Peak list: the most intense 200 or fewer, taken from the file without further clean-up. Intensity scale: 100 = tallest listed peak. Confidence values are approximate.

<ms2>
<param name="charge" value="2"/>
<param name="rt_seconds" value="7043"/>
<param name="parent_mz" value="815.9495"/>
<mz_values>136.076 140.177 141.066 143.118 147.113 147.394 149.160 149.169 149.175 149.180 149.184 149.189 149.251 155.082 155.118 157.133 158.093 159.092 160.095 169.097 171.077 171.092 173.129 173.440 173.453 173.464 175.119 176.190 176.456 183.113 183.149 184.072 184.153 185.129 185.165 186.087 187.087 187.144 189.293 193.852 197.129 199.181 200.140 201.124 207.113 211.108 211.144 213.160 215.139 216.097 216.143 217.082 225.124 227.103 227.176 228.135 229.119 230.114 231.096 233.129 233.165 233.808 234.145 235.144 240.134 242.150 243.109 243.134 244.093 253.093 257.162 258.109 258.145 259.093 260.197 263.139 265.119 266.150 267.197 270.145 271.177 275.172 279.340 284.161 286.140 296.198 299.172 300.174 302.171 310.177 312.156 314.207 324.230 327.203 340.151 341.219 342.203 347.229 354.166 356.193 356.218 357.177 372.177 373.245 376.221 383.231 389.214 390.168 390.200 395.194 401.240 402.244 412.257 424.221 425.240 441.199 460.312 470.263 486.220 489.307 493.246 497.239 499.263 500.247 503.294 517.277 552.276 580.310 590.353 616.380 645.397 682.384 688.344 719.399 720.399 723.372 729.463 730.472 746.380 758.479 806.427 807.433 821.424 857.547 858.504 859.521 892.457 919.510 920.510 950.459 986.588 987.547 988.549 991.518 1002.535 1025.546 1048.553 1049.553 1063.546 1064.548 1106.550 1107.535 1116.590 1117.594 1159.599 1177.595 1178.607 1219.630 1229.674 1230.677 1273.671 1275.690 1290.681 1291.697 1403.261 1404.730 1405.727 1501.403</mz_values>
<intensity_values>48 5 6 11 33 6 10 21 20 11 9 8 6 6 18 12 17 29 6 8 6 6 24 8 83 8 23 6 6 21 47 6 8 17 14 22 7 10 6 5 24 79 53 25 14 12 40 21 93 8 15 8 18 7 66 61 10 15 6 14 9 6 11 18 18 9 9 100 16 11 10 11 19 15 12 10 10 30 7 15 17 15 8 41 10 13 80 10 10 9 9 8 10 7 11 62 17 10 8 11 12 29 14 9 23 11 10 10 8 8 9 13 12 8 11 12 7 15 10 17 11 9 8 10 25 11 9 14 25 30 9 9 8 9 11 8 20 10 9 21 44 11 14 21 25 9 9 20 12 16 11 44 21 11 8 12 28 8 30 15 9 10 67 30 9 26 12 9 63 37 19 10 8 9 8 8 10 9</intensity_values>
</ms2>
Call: ILNLEEISETLTQK
Confidence: 99%
PTMs: none | Calculated monoisotopic mass: 1629.8825 Da | Mass error: +1.2 ppm | Intensity explained: 17% | Cleavages seen: 12 of 13 | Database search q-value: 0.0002 | Order taken from the database: none
Assignments:
* 199.181 = a2
* 227.176 = b2
* 341.219 = b3
* 806.427 = y7
* 147.113 = y1
* 1048.553 = y9
* 1177.595 = y10
* 590.353 = y5
* 376.221 = y3
* 919.510 = y8
* 258.145 = y2-NH3
* 489.307 = y4
* 275.172 = y2
* 920.510 = y8 isotope
* 1178.607 = y10 isotope
* 807.433 = y7 isotope
* 257.162 = y2-H2O
* 1405.727 = y12 isotope
* 719.399 = y6
* 1290.681 = y11
* 1049.553 = y9 isotope
* 1404.730 = y12

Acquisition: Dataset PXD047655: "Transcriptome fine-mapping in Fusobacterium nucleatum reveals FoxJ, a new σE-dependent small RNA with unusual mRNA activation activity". Sample organism: Fusobacterium nucleatum subsp. nucleatum ATCC 23726. Conditions of this sample: strain: ATCC 23726; material: cells; genome: NZ_CP028109.1. The proteins were cleaved with trypsin. Fragmentation by HCD; spectra measured on Orbitrap Fusion.